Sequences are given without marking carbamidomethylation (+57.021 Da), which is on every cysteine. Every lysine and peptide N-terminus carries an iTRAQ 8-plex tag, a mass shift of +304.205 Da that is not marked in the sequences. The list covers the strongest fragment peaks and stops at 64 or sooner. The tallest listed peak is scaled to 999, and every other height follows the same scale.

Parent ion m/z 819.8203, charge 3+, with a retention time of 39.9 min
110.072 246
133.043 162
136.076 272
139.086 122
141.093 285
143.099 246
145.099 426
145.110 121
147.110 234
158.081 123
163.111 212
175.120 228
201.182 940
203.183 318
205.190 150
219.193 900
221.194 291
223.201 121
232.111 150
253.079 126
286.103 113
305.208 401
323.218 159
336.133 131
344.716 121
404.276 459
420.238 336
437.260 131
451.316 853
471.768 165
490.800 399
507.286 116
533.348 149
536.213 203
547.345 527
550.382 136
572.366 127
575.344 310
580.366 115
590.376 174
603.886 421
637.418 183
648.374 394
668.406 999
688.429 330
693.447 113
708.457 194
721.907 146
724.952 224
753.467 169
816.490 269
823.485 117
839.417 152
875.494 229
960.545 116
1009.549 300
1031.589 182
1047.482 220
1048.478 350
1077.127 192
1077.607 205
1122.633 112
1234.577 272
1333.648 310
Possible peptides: {"DKQILEIGEDASVK": "99%"}
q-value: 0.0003; Order not fixed by the main ion series: K2-Q3
Labelled peaks:
420.238	b1
451.316	y1
490.800	b3(2+)
547.345	b4(2+)
550.382	y2
603.886	b5(2+)
637.418	y3
668.406	b6(2+)
708.457	y4
724.952	b7(2+)
753.467	b8(2+)
823.485	y5
875.494	b10(2+)
1009.549	y7
1122.633	y8

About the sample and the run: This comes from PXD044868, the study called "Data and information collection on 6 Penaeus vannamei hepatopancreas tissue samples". The sample comes from Penaeus vannamei. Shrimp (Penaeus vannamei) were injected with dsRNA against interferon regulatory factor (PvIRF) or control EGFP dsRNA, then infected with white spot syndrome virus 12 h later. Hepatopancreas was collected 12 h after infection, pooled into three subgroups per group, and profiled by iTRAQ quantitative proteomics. Sample conditions: material: hepatopancreas; treatment: white spot syndrome virus infection; time: 12 h post infection. The sample was digested using trypsin. MS/MS acquired on Q Exactive HF.